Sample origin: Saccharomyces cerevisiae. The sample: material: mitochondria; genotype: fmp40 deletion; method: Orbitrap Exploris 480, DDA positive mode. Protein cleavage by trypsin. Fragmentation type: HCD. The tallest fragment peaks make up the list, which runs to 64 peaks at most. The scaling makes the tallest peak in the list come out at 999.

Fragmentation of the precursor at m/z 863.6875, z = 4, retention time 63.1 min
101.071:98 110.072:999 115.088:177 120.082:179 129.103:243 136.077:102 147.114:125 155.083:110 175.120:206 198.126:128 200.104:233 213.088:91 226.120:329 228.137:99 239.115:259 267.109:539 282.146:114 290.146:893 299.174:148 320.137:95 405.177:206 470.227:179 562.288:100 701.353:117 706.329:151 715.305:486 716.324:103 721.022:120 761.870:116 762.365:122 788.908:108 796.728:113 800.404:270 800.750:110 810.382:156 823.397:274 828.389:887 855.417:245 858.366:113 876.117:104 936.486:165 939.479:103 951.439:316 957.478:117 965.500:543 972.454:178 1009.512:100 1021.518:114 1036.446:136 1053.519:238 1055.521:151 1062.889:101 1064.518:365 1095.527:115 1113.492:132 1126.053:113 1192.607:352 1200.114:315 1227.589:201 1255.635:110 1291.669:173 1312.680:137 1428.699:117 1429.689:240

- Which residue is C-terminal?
  That is arginine (R).

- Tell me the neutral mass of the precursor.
  Result 3450.721 Da; calc: (m/z − 1.00728) × 4.

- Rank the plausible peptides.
  HEATFELPQPDKEPGTVFHVQQLGFTLN(deam)DR
Certainty: confident, 99%

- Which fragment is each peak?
  175.120 y(1), 290.146 y(2), 405.177 y(3), 823.397 y(7), 936.486 y(8), 1064.518 y(9), 1192.607 y(10), 1291.669 y(11), 1428.699 y(12), 965.500 y(17) 2+, 1200.114 y(21) 2+, 800.404 y(21) 3+, 1312.680 y(23) 2+, 267.109 b(2), 715.305 b(6), 828.389 b(7), 1053.519 b(9), 761.870 b(13) 2+, 810.382 b(14) 2+, 721.022 b(19) 3+, 796.728 b(21) 3+, 1021.518 y(18)-NH3 2+, 1255.635 y(22)-NH3 2+, 320.137 b(3)-H2O, 239.115 a(2), 155.083 int PG, 198.126 int PQ-CO, 213.088 int PD, 226.120 int PQ, 228.137 int VQ, 299.174 int QLG, 470.227 int PDKE, 101.071 Imm-Q, 110.072 Imm-H, 120.082 Imm-F